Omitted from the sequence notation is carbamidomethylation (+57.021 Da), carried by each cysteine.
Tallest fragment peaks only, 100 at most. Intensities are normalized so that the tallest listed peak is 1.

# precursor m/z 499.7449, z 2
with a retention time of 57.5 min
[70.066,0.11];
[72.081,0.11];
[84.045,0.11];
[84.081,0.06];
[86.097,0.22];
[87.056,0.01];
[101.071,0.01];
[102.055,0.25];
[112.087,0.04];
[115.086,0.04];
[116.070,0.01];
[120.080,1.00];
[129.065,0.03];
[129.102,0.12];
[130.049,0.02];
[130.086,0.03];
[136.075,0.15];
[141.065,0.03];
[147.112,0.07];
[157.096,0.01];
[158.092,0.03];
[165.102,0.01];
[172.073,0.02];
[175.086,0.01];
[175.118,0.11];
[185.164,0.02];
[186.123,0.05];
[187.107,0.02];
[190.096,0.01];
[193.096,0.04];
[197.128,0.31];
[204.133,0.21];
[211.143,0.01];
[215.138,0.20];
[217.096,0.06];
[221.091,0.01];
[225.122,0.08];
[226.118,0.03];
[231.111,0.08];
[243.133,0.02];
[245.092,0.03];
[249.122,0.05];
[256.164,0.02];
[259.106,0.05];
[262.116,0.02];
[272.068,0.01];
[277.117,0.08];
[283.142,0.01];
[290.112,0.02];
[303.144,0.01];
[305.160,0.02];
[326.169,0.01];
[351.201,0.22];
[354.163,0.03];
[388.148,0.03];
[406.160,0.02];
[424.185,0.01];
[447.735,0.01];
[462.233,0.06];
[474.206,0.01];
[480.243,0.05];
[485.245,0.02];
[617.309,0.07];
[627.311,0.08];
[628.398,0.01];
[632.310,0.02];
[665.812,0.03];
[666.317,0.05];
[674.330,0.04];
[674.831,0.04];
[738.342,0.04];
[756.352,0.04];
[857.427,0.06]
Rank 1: ELEFEFGK - 0.99
Modified residues: none; Molecular formula: C47H67N9O15; Calculated monoisotopic mass: 997.4757 Da; Explained intensity: 64%; Backbone bonds with an ion: 6 of 7; Protein: Putative SAM-dependent methyltransferase (NITMOv2_3497, A0A0K2GGA7); Residues: 94-101; Neutral mass: 997.475 Da
Fragment matches: {"84.045": "immonium E-H2O", "84.081": "immonium K-NH3", "86.097": "immonium L/I", "102.055": "a1", "120.080": "immonium F", "129.102": "y1-H2O", "130.086": "y1-NH3", "147.112": "y1", "186.123": "y2-H2O", "187.107": "y2-NH3", "204.133": "y2", "215.138": "a2", "225.122": "b2-H2O", "243.133": "b2", "249.122": "int EF-CO", "259.106": "int EF-H2O", "277.117": "int EF", "351.201": "y3", "354.163": "b3-H2O", "388.148": "int EFE-H2O", "406.160": "int EFE", "424.185": "int FEF", "462.233": "y4-H2O", "480.243": "y4", "627.311": "y5", "738.342": "y6-H2O", "756.352": "y6"}

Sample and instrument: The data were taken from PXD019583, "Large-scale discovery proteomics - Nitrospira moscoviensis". Sample: Nitrospira moscoviensis. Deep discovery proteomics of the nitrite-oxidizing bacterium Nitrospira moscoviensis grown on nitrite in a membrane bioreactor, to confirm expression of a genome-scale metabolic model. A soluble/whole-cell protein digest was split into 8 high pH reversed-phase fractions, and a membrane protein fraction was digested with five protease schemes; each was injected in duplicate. Experimental condition: run type: fraction series; strain: M-1; genome: NZ_CP011801.1; material: cells; medium: NOB mineral salts medium with nitrite; setting: membrane bioreactor, steady state; extract: soluble protein fraction, high pH reversed-phase fractionated; fraction: high pH fraction 8. Peptides were produced with trypsin as the protease. MS used: Q Exactive.